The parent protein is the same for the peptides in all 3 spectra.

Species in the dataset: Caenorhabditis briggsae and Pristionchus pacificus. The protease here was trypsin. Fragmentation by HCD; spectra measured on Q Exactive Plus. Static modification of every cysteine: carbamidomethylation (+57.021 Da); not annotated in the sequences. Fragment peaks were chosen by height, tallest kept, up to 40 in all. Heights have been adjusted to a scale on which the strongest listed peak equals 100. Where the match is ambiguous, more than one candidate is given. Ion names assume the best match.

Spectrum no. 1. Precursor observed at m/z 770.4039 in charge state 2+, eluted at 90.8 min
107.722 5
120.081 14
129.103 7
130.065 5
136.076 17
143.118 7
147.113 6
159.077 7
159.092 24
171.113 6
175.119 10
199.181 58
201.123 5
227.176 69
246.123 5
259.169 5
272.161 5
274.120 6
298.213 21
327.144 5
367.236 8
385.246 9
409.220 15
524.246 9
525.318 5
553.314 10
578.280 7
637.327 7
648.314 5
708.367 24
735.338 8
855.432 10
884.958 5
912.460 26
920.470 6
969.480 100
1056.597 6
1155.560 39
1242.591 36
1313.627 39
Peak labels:
y1 +R 175.119
y3 +SF 409.220
y4 +D 524.246
y5 +L 637.327
y6 +A 708.367
y7 +F 855.432
y8 +G 912.460
y9 +G 969.480
y10 +W 1155.560
y10++ 578.280
y11 +S 1242.591
y12 +A 1313.627
b2 +LL 227.176
b3 +A 298.213
b4 +S 385.246
y12-H2O++ 648.314
b4-H2O 367.236
b5-H2O 553.314
a2 199.181
internal AS 159.077
internal SW-CO 246.123
internal LAS 272.161
internal SW 274.120
imm. F 120.081
imm. W 159.092
Likeliest peptide: LLASWGGFALDSFR
ID confidence: high, 99%
Other candidates: none

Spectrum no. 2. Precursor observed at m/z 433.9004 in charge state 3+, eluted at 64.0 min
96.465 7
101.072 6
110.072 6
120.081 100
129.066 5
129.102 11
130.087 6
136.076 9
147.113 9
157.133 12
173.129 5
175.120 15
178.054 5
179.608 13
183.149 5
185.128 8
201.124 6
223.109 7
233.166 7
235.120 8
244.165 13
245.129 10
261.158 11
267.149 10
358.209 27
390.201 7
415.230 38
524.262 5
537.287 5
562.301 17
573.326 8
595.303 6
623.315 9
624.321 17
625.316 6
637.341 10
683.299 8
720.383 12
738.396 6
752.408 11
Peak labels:
y1 +K 147.113
y3 +GG 261.158
y4 +P 358.209
y4++ 179.608
y5 +G 415.230
y6 +F 562.301
b6 637.341
b7 +T 738.396
y1-H2O 129.102
y1-NH3 130.087
b7-H2O 720.383
a2 183.149
internal PH 235.120
internal PHAFA 524.262
imm. H 110.072
imm. F 120.081
Likeliest peptide: LPHAFATFGPGGK
ID confidence: high, 99%
Other candidates: none

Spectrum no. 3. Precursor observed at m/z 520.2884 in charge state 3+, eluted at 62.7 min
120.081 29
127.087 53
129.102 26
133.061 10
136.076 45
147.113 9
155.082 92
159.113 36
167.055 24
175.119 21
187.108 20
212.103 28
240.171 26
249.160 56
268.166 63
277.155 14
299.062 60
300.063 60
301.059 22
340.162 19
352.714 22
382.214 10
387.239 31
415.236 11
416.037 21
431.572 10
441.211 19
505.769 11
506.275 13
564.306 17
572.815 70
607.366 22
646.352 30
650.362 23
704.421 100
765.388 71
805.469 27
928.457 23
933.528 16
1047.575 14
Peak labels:
y1 +R 175.119
y5 607.366
y6 +P 704.421
y6++ 352.714
y7 +T 805.469
y8 +Q 933.528
y9 +N 1047.575
y10++ +P 572.815
y11++ +F 646.352
b2 +GP 155.082
b3 +L 268.166
b4 +F 415.236
y10-NH3++ 564.306
a2 127.087
a3 240.171
a4 387.239
internal PN 212.103
internal PNQ 340.162
internal PNQT 441.211
imm. F 120.081
Likeliest peptide: GPLFPNQTPPHVVR
ID confidence: high, 99%
Other candidates: none

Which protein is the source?
Protein transport protein sec16 (WBGene00304603, A0A8R1Z9U8, Pristionchus pacificus).